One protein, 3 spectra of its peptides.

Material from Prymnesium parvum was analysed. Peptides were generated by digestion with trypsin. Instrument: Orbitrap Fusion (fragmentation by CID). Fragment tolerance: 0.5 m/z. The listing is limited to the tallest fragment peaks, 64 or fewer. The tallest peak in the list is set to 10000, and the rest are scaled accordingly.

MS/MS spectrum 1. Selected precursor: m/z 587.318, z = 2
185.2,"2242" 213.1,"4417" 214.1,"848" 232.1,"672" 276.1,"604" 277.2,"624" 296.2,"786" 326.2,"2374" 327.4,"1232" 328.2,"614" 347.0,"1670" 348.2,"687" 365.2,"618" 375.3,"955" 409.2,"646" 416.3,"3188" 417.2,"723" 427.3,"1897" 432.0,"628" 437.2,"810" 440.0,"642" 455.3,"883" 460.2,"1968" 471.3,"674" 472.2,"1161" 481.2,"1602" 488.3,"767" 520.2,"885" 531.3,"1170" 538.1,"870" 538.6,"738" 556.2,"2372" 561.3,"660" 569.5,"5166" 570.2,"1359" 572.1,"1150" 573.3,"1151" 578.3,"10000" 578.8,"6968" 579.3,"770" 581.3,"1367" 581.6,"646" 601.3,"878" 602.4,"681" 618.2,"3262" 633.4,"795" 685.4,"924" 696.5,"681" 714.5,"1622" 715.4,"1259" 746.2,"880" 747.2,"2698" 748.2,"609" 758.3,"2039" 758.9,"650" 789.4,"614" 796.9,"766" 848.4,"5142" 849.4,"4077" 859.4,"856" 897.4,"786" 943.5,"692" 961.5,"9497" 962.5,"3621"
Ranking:
1) VLLTESDPATK (confidence 0.99)
What each peak is:
185.2 → a2
213.1 → b2
326.2 → b3
409.2 → b4-H2O
416.3 → y4
417.2 → y4 M+1
427.3 → b4
481.2 → y9++
531.3 → y5
538.1 → y10++ or b5-H2O
556.2 → b5
578.3 → precursor-H2O++
601.3 → y6-NH3
618.2 → y6
747.2 → y7
748.2 → y7 M+1
758.3 → b7
848.4 → y8
943.5 → y9-H2O
961.5 → y9
962.5 → y9 M+1

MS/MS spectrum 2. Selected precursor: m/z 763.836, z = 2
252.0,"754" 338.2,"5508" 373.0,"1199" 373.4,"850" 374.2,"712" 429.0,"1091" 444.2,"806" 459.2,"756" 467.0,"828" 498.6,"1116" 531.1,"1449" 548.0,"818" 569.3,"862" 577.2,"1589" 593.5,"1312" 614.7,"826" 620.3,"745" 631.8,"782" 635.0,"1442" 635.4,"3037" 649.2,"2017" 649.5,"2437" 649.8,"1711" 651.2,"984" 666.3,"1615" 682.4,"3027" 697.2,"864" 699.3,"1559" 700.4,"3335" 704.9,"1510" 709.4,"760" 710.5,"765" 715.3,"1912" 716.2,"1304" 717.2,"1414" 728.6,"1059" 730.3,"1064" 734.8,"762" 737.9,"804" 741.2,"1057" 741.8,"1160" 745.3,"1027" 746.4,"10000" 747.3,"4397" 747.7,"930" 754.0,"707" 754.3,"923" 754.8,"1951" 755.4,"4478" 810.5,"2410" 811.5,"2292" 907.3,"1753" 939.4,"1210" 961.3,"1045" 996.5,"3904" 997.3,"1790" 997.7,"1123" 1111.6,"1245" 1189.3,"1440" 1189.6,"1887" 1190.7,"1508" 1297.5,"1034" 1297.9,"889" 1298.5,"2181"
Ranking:
1) TQGEDGEKNTEYR (confidence 0.99)
What each peak is:
338.2 → y2
649.5 → y11++
682.4 → y5
699.3 → b7-H2O
717.2 → b7
754.8 → precursor-H2O++
810.5 → y6
939.4 → y7
996.5 → y8
1111.6 → y9
1189.6 → b11
1190.7 → b11 M+1
1297.5 → y11

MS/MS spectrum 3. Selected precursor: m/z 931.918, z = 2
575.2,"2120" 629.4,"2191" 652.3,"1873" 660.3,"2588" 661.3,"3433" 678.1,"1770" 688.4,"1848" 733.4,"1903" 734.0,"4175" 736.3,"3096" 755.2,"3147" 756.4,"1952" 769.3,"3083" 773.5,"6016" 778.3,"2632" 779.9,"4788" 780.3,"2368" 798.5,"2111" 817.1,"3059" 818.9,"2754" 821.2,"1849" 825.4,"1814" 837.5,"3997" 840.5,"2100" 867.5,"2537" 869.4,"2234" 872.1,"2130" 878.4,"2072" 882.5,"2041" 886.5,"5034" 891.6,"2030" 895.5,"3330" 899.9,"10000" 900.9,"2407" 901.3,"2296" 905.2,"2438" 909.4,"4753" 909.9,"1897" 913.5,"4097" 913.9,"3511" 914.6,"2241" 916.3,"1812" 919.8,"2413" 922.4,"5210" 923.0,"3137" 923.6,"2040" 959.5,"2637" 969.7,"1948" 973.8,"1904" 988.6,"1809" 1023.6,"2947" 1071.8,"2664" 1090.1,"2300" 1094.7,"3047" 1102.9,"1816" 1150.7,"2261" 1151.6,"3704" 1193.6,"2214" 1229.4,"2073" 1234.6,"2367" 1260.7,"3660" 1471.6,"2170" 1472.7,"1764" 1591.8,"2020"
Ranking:
1) (ac)-M(ox)DSPNC(cam)TLLLFNHDK (confidence 0.99)
What each peak is:
575.2 → a5
660.3 → y5
736.3 → y12++
773.5 → y6
779.9 → y13++
837.5 → y14++
869.4 → y7-NH3
886.5 → y7
923.0 → precursor-H2O++
959.5 → b8-H2O
1260.7 → y10
1471.6 → y12
1472.7 → y12 M+1

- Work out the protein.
  Coatomer subunit beta (AB1Y20_001999, A0AB34JA88).

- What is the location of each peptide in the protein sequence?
  MDSPNCTLLLFNHDK (1-15), VLLTESDPATK (178-188), TQGEDGEKNTEYR (363-375).

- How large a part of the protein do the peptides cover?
  Coverage 4% (39/942 residues).